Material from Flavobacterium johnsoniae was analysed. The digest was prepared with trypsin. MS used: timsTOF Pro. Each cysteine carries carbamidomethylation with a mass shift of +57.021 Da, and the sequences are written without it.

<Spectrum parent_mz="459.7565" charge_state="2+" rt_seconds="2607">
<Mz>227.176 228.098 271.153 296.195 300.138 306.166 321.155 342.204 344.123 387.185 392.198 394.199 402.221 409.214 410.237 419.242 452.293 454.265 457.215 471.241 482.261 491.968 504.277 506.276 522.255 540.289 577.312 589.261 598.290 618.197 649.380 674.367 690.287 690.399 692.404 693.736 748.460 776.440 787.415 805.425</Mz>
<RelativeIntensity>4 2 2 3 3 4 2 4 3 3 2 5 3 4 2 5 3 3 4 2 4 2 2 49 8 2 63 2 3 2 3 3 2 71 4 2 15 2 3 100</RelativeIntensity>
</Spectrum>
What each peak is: y3 (419.24), y4 (506.28), y5 (577.31), y6 (690.40), y7 (805.43), b3 (342.20), y3-NH3 (402.22), y7-H2O (787.42), b5-H2O (482.26), int(DLAS) (387.19)
Likeliest peptide: IDLASLMR
Reliability: high
Competing matches: nothing close
Mods: none
Elemental formula: C39H71N11O12S
Calculated mass: 917.5004 Da
Precursor error: -2.2 ppm
Explained intensity: 75%
Backbone bonds with an ion: 5 of 7
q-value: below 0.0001
Protein's organism: Flavobacterium johnsoniae